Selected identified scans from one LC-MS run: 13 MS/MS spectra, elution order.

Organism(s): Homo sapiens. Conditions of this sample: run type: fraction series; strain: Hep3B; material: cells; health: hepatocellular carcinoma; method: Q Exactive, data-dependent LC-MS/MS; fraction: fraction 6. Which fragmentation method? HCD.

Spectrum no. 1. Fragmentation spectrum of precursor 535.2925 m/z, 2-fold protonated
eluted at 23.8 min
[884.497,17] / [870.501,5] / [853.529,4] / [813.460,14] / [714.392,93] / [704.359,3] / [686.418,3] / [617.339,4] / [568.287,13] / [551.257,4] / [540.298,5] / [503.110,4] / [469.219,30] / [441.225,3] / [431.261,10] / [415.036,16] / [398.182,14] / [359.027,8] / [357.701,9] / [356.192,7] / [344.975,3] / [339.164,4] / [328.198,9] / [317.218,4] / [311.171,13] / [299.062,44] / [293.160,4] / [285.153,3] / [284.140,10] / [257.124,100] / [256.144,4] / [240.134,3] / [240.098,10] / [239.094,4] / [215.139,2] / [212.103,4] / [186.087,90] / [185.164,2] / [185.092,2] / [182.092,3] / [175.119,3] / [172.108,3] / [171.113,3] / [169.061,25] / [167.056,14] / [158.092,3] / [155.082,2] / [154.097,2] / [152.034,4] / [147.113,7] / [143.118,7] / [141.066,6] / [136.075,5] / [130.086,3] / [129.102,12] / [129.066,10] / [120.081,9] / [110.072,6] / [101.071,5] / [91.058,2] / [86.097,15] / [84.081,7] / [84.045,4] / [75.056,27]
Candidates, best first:
* GQAVPWNAVK (almost certain, 99%)
Modified residues: none
Explained intensity: 68%
Bonds covered: 7 of 9
Assignments:
ion	m/z
imm Q-NH3	84.05
imm K-NH3	84.08
imm Q	101.07
y1-H2O	129.10
y1-NH3	130.09
int. AV-CO	143.12
y1	147.11
a2	158.09
b2-NH3	169.06
int. AV	171.11
b2	186.09
b3-NH3	240.10
int. PW-CO	256.14
b3	257.12
int. PW	284.14
y3	317.22
a4	328.20
b4-NH3	339.16
b4	356.19
y6(2+)	357.70
int. PWN	398.18
y4	431.26
int. PWNA	469.22
int. PWNAV	568.29
y5	617.34
y6	714.39
y7	813.46
y8	884.50

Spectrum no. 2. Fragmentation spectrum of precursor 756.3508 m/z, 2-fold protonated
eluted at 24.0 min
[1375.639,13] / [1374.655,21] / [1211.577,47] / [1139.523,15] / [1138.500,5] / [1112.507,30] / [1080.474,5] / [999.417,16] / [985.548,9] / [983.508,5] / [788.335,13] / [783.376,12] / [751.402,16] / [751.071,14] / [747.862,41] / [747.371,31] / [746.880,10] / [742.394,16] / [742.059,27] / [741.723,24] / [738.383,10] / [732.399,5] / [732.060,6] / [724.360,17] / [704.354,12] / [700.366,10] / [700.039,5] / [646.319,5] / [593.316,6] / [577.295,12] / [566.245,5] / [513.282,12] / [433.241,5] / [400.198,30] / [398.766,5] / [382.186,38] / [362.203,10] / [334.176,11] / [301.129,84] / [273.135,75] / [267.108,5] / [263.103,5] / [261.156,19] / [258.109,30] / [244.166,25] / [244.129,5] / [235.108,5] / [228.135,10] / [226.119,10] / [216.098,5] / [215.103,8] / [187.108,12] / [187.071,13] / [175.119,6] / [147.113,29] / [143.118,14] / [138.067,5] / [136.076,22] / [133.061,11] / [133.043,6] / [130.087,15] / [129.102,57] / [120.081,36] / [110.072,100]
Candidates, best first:
* HYVLC(cam)DFGSATNK (almost certain, 99%)
Modified residues: carbamidomethylation on C5
Explained intensity: 60%
Bonds covered: 10 of 12
Assignments:
ion	m/z
imm H	110.07
imm F	120.08
y1-H2O	129.10
y1-NH3	130.09
imm C(cam)	133.04
imm Y	136.08
y1	147.11
int. TN	216.10
int. DF-CO	235.11
y2-NH3	244.13
y2	261.16
int. DF	263.10
a2	273.14
b2	301.13
y3	362.20
b3-H2O	382.19
b3	400.20
y4	433.24
b4	513.28
y6	577.30
y7	724.36
b6	788.34
y9	999.42
y10	1112.51
y11	1211.58
y12	1374.66

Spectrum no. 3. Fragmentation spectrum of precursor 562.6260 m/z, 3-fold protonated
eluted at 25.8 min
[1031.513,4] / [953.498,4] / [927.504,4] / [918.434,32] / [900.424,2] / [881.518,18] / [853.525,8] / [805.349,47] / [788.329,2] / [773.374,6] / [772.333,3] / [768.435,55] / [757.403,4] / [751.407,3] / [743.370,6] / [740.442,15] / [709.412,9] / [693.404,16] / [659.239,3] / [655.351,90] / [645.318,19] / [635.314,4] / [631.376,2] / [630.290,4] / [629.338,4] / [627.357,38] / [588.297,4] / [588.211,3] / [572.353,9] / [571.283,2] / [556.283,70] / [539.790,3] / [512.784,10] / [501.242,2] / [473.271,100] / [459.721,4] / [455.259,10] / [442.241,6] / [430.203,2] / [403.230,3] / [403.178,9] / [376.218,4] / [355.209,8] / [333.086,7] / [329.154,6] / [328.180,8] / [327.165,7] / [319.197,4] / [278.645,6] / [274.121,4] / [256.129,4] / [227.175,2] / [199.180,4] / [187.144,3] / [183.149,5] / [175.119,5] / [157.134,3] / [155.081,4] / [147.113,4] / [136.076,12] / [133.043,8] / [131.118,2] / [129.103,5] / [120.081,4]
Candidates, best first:
* RGDINVLLC(cam)GDPGTAK (almost certain, 99%)
Modified residues: carbamidomethylation on C9
Explained intensity: 81%
Bonds covered: 12 of 15
Assignments:
ion	m/z
y1-H2O	129.10
imm C(cam)	133.04
y1	147.11
int. PG	155.08
int. LL-CO	199.18
int. LL	227.18
int. PGT	256.13
int. LC(cam)	274.12
b5(2+)	278.65
y3	319.20
int. PGTA	327.17
b6(2+)	328.18
b3	329.15
int. C(cam)GD	333.09
y4	376.22
y8(2+)	403.18
b4	442.24
y5-H2O	455.26
y9(2+)	459.72
y5	473.27
b5	556.28
y6	588.30
a6	627.36
y7	645.32
b6	655.35
a7	740.44
b7-NH3	751.41
b7	768.44
y8-NH3	788.33
y8	805.35
a8	853.53
b8	881.52
y9-H2O	900.42
y9	918.43
y10	1031.51

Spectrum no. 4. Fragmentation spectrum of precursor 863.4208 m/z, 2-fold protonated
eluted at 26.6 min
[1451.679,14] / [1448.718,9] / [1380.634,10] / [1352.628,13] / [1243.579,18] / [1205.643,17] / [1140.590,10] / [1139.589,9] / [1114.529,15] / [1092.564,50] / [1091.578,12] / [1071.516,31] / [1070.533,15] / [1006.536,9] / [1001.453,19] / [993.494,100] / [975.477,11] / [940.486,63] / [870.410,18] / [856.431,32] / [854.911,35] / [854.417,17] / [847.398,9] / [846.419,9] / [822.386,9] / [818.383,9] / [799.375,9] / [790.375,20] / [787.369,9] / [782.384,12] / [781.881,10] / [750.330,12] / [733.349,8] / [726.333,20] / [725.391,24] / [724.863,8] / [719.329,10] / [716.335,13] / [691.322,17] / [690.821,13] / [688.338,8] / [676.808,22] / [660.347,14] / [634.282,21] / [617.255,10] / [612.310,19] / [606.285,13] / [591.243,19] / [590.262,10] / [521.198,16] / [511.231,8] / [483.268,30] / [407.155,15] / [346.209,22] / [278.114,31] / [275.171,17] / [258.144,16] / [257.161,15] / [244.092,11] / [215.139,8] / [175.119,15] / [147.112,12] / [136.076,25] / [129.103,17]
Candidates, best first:
* YNENLVHMIEHAQK (almost certain, 99%)
Modified residues: none
Explained intensity: 72%
Bonds covered: 13 of 13
Assignments:
ion	m/z
y1-H2O	129.10
imm Y	136.08
y1	147.11
int. NE	244.09
y2-H2O	257.16
y2-NH3	258.14
y2	275.17
b2	278.11
y3	346.21
b3	407.16
y4	483.27
int. HMIE	511.23
b4	521.20
a5	606.29
y5	612.31
b5-NH3	617.26
b5	634.28
y11(2+)	660.35
b11(2+)	690.82
b11(2+) M+1	691.32
b6-NH3	716.34
y12(2+)	724.86
y6	725.39
b12(2+)	726.33
b6	733.35
y13(2+)	781.88
y13(2+) M+1	782.38
b13(2+)	790.38
prec-H2O(2+)	854.42
prec-NH3(2+)	854.91
y7	856.43
b7	870.41
y8-H2O	975.48
y8	993.49
b8	1001.45
y9	1092.56
b9	1114.53
y10	1205.64
b10	1243.58
b11	1380.63
y12	1448.72
b12	1451.68

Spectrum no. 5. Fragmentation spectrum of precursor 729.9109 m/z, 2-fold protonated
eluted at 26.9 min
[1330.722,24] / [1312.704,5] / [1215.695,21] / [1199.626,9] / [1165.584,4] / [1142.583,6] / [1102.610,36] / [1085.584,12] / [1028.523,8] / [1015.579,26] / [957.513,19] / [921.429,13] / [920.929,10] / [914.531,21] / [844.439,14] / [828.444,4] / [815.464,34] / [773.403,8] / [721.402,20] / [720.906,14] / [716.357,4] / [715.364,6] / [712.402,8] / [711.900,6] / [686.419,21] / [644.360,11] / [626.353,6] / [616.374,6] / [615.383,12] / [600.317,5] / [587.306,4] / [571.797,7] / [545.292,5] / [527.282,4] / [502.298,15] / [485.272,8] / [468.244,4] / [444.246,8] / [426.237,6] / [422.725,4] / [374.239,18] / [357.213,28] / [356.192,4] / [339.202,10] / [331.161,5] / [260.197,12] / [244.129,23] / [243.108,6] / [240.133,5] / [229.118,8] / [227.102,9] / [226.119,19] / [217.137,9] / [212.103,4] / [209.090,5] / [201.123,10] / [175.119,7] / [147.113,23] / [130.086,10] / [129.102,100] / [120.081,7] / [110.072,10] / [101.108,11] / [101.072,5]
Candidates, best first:
* KDLSTVEALQNLK (almost certain, 99%)
Modified residues: none
Explained intensity: 80%
Bonds covered: 12 of 12
Assignments:
ion	m/z
imm Q	101.07
a1	101.11
y1-H2O	129.10
y1-NH3	130.09
y1	147.11
int. LS	201.12
b2-H2O	226.12
b2-NH3	227.10
int. DL	229.12
int. QN	243.11
b2	244.13
y2	260.20
b3-H2O	339.20
int. LQN	356.19
b3	357.21
y3	374.24
b8(2+)	422.73
b4-H2O	426.24
b4	444.25
y4-NH3	485.27
y4	502.30
b5-H2O	527.28
b5	545.29
b11(2+)	600.32
y5	615.38
b6-H2O	626.35
b6	644.36
y6	686.42
prec-H2O(2+)	720.91
prec-NH3(2+)	721.40
b7	773.40
y7	815.46
b8	844.44
y8	914.53
y9	1015.58
b10	1085.58
y10	1102.61
b11	1199.63
y11	1215.70
b12	1312.70
y12	1330.72

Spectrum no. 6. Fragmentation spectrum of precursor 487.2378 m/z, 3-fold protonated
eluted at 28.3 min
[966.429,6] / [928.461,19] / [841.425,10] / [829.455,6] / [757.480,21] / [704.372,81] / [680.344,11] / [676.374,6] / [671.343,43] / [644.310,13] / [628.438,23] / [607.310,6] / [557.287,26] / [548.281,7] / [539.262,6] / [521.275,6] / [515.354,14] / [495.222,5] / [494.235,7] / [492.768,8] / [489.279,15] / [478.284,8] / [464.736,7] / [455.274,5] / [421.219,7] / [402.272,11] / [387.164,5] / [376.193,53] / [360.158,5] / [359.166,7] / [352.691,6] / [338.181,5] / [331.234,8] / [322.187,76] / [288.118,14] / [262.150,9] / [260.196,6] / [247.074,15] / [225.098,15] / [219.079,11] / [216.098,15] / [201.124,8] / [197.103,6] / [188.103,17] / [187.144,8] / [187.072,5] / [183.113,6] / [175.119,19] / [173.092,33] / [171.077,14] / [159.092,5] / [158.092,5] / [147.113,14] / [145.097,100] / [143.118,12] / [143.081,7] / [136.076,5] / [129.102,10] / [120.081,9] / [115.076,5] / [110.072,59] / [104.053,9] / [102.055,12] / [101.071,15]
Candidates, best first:
* TADMISHPLGDFR (almost certain, 99%)
Modified residues: none
Explained intensity: 55%
Bonds covered: 9 of 12
Assignments:
ion	m/z
imm M	104.05
imm H	110.07
imm F	120.08
a2	145.10
y1-NH3	158.09
b2	173.09
y1	175.12
int. IS-H2O	183.11
int. AD	187.07
int. SH-CO	197.10
int. IS	201.12
int. DM-CO	219.08
int. SH	225.10
int. DM	247.07
b3	288.12
y2	322.19
int. ISH	338.18
y6(2+)	352.69
int. DMI	360.16
y7(2+)	421.22
y8(2+)	464.74
y4	494.24
y9(2+)	521.28
y11(2+)	644.31
y6	704.37
y7	841.43
y8	928.46

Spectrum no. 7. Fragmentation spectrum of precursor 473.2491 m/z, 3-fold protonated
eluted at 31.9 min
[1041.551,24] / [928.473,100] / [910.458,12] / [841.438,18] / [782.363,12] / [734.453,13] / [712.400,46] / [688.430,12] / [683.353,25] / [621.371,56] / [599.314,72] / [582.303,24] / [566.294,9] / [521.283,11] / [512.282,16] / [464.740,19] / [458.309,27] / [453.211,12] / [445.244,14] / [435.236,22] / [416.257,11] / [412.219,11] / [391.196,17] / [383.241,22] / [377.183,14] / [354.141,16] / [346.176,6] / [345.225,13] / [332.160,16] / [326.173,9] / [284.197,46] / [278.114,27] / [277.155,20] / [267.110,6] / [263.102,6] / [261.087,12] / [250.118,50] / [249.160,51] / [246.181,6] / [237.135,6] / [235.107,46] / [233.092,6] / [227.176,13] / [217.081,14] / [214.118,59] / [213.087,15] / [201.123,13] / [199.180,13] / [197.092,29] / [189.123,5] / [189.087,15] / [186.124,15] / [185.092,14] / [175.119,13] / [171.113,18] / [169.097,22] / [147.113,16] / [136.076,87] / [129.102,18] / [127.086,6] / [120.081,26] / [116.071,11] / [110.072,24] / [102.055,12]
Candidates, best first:
* VNYLSELSEHVK (almost certain, 99%)
Modified residues: none
Explained intensity: 62%
Bonds covered: 10 of 11
Assignments:
ion	m/z
imm E	102.06
imm H	110.07
y1-H2O	129.10
imm Y	136.08
y1	147.11
a2	186.12
int. SE-CO	189.09
b2-NH3	197.09
int. LS	201.12
b2	214.12
int. SE	217.08
int. HV	237.14
y2	246.18
int. YL-CO	249.16
int. NY-CO	250.12
int. EH	267.11
int. YL	277.16
int. NY	278.11
int. SEH	354.14
b3	377.18
y3	383.24
int. NYL	391.20
y7-H2O(2+)	412.22
int. SEHV	453.21
y8(2+)	464.74
y4	512.28
y9(2+)	521.28
y5	599.31
y6	712.40
y7	841.44
y8-H2O	910.46
y8	928.47
y9	1041.55

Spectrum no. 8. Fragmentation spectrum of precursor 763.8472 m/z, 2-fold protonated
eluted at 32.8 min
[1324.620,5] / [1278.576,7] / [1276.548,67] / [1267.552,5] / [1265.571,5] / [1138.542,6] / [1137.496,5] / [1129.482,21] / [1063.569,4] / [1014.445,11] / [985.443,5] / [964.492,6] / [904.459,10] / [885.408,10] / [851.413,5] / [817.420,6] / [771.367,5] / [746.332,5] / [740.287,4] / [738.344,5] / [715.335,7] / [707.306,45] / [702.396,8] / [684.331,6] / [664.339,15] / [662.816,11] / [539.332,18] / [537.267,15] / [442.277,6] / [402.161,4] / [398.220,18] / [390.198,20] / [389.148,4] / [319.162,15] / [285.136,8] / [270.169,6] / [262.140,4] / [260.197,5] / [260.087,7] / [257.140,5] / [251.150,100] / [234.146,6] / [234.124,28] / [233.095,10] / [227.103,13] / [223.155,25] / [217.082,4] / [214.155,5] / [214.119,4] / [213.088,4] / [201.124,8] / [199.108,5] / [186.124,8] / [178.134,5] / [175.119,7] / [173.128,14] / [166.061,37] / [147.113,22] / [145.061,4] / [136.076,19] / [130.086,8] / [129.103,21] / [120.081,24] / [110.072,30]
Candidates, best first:
* LHFDENSFFAGDK (almost certain, 99%)
Modified residues: none
Explained intensity: 59%
Bonds covered: 12 of 12
Assignments:
ion	m/z
imm H	110.07
imm F	120.08
y1-H2O	129.10
y1-NH3	130.09
y1	147.11
a2	223.16
b2	251.15
int. HF-CO	257.14
y2	262.14
int. HF	285.14
y3	319.16
y4	390.20
b3	398.22
y5	537.27
y6	684.33
y12(2+)	707.31
y7	771.37
y8	885.41
y9	1014.45
y10	1129.48
b9	1137.50
b11	1265.57
y11	1276.55

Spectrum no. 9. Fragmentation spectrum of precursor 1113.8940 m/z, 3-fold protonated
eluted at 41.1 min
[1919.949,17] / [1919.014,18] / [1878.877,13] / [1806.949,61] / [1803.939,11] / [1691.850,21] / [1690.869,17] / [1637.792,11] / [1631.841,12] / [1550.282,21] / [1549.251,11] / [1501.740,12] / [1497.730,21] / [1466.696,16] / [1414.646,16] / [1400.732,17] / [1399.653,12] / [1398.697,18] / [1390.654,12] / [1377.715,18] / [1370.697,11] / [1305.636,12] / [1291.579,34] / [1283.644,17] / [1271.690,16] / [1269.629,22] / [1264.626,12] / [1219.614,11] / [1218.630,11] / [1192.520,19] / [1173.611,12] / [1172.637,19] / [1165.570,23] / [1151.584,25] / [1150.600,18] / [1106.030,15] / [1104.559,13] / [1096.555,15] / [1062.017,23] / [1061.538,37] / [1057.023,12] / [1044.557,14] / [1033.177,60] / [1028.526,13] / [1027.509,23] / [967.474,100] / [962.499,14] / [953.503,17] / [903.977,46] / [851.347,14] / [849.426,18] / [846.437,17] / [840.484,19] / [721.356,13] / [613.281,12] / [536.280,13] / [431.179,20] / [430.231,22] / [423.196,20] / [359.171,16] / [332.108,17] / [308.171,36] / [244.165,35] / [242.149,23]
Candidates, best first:
* LQPFNSSEDSTNLVPLVVESSKPPEVDAPDK selected as M+1 (highly likely, 90%)
Modified residues: none
Explained intensity: 38%
Bonds covered: 10 of 30
Assignments:
ion	m/z
b2	242.15
int. SED	332.11
int. PFN	359.17
y4	430.23
y16-H2O(2+)	846.44
y17(2+)	903.98
y18(2+)	953.50
y9	967.47
y29(3+)	1033.18
y11-NH3	1165.57
y23(2+)	1218.63
y12	1269.63
b24(2+)	1283.64
y13	1398.70
y14	1497.73
y29(2+)	1549.25
y17	1806.95

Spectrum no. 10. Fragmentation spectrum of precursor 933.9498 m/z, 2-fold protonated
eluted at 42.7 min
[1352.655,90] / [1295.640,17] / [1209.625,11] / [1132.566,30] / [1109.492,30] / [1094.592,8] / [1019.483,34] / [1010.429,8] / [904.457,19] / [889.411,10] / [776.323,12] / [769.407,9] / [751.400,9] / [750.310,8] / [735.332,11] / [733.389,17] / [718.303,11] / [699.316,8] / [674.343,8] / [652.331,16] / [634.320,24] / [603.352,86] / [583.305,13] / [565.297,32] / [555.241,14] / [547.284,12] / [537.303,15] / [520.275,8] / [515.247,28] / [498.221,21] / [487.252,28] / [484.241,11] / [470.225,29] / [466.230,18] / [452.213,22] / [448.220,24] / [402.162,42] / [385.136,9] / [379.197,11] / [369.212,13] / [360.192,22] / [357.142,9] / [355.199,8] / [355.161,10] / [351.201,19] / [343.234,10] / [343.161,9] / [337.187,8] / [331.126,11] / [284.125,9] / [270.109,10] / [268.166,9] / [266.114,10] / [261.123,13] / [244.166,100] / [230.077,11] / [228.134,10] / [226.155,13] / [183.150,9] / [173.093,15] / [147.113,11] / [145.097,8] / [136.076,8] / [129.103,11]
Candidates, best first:
* ATDNIGYIDWDPYVPK (almost certain, 99%)
Modified residues: none
Explained intensity: 61%
Bonds covered: 11 of 15
Assignments:
ion	m/z
y1-H2O	129.10
imm Y	136.08
a2	145.10
y1	147.11
b2	173.09
y2-H2O	226.16
int. NI	228.13
int. DN	230.08
y2	244.17
int. PY	261.12
b3-H2O	270.11
int. TDN	331.13
int. DNI	343.16
y3	343.23
int. PYV	360.19
b4-NH3	385.14
b4	402.16
int. NIGY	448.22
a5	487.25
b5-NH3	498.22
b5	515.25
b6-NH3	555.24
y5	603.35
b7-NH3	718.30
b7	735.33
y7	904.46
y8	1019.48
y9	1132.57
y10	1295.64
y11	1352.66

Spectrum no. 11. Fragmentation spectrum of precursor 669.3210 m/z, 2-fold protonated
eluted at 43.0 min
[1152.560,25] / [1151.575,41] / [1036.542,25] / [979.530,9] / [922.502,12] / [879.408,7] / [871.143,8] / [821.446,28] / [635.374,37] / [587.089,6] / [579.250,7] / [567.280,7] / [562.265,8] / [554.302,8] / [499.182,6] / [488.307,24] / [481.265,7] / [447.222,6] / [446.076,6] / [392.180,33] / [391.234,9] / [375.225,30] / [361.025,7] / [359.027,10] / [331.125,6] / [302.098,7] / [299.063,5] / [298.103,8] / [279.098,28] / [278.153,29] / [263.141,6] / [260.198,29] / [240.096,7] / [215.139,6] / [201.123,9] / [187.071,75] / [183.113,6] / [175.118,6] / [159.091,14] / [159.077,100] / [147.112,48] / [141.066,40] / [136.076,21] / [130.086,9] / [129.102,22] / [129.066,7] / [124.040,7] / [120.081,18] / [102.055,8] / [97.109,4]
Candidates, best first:
* GEDGGTWFLDLK (almost certain, 99%)
Modified residues: none
Explained intensity: 64%
Bonds covered: 10 of 11
Assignments:
ion	m/z
imm E	102.06
imm F	120.08
y1-H2O	129.10
y1-NH3	130.09
y1	147.11
a2	159.08
imm W	159.09
b2	187.07
y2	260.20
b3	302.10
int. DGGT	331.13
y3	375.23
y8-H2O(2+)	481.27
y4	488.31
b6-H2O	499.18
int. WFLD	562.27
y10-H2O(2+)	567.28
y5	635.37
y6	821.45
y7	922.50
y8	979.53
y9	1036.54
y10	1151.58

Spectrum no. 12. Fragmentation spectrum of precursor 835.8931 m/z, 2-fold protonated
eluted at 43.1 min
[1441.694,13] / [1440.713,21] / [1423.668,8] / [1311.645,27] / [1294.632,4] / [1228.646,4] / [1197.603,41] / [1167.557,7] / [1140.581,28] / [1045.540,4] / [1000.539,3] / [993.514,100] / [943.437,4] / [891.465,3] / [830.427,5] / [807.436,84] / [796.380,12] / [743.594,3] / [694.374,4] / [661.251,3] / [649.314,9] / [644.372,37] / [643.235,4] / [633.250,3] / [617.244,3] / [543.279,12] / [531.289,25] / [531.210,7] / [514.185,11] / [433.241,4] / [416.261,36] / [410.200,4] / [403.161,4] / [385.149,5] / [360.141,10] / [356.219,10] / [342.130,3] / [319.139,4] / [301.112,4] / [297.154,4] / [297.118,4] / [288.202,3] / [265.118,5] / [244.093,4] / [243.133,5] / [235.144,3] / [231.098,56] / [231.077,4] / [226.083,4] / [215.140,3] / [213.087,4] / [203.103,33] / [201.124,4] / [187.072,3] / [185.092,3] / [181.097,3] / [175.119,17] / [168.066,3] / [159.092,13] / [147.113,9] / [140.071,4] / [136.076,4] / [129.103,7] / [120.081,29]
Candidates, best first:
* TEENGFWYLDQIR (almost certain, 99%)
Modified residues: none
Explained intensity: 72%
Bonds covered: 11 of 12
Assignments:
ion	m/z
imm F	120.08
imm Y	136.08
imm W	159.09
y1	175.12
a2	203.10
b2-H2O	213.09
int. EN-H2O	226.08
b2	231.10
int. EN	244.09
y2	288.20
int. ENG	301.11
int. NGF	319.14
b3-H2O	342.13
b3	360.14
y3	416.26
y4	531.29
y5	644.37
b6-NH3	661.25
y6	807.44
y7	993.51
y8	1140.58
y9	1197.60
y10	1311.65
y11-NH3	1423.67

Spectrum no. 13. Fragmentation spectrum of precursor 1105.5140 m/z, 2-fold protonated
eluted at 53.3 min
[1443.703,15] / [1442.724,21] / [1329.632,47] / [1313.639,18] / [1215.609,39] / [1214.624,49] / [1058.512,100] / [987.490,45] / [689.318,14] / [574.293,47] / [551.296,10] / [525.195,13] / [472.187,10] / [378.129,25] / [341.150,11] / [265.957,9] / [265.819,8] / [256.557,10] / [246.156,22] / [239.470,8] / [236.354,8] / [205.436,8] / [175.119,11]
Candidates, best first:
* DDFFQNLDGVANALDNVDAR selected as M+1 (highly likely, 90%)
Modified residues: none
Explained intensity: 72%
Bonds covered: 11 of 19
Assignments:
ion	m/z
y1	175.12
y2	246.16
b3	378.13
b4	525.20
y5	574.29
y6	689.32
y9	987.49
y10	1058.51
y12	1214.62
y13	1329.63
y14	1442.72